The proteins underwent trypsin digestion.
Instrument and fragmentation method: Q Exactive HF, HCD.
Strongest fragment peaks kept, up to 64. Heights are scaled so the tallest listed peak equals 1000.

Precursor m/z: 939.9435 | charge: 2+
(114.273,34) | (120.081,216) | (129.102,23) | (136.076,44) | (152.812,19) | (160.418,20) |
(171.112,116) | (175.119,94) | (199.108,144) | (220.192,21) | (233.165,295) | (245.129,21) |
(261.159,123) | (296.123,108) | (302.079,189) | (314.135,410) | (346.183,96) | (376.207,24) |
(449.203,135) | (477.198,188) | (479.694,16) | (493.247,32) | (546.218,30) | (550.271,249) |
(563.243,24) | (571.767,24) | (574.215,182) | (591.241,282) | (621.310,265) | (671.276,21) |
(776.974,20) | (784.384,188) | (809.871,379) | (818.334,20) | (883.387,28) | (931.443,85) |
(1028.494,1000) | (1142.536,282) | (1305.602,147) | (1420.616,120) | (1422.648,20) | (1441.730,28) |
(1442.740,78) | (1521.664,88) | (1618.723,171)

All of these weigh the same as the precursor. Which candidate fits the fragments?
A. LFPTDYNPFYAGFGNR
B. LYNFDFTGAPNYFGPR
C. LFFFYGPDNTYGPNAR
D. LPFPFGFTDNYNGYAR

(A)
The counts of b and y ions that match are 17 for A, 2 for B, 6 for C and 3 for D.

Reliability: 99%
Labelled peaks: 175.119 y1, 346.183 y3, 493.247 y4, 550.271 y5, 621.310 y6, 784.384 y7, 931.443 y8, 1028.494 y9, 1142.536 y10, 571.767 y10++, 1305.602 y11, 1420.616 y12, 1521.664 y13, 1618.723 y14, 809.871 y14++, 883.387 y15++, 261.159 b2, 233.165 a2, 171.112 internal PT-CO, 199.108 internal PT, 245.129 internal FP, 296.123 internal PTD-H2O, 314.135 internal PTD, 477.198 internal PTDY, 591.241 internal PTDYN, 120.081 imm(F), 136.076 imm(Y)